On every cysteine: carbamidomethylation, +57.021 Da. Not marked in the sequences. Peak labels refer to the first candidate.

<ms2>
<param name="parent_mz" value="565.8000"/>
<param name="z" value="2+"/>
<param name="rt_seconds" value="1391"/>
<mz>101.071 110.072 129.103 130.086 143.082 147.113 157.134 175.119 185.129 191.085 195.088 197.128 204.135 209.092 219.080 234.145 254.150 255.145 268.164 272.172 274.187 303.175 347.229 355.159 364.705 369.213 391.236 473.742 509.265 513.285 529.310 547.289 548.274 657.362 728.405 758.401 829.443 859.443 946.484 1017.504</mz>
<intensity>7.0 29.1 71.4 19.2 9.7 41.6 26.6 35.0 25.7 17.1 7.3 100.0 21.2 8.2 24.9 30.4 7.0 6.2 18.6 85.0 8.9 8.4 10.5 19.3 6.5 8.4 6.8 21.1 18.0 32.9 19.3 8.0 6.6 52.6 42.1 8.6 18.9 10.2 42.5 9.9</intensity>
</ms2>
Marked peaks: 175.12 [y1] | 272.17 [y2] | 529.31 [y4] | 657.36 [y5] | 728.41 [y6] | 364.71 [y6++] | 946.48 [y8] | 473.74 [y8++] | 1017.50 [y9] | 509.27 [y9++] | 185.13 [b2] | 859.44 [b8] | 255.15 [y2-NH3] | 254.15 [b3-H2O] | 157.13 [a2] | 191.09 [internal-SM-CO] | 219.08 [internal-SM] | 101.07 [imm. Q]
ID: LASMAQKEPR
Assignment confidence: 90%
Mods: none
Molecular formula: C47H83N15O15S
Calculated monoisotopic mass: 1129.5914 Da
Error: -5.2 ppm
Bonds covered: 7 of 9
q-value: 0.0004
Source protein: Threonine--tRNA ligase, mitochondrial (TARS2, Q9BW92)
Neutral mass: 1129.585 Da
Stretches of unproven order: S3-M4, K7-E8

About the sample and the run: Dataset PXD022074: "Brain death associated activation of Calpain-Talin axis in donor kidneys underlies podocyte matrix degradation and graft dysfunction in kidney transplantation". This sample is of Homo sapiens origin. Protein cleavage by trypsin. Note that the instrument was Q Exactive HF.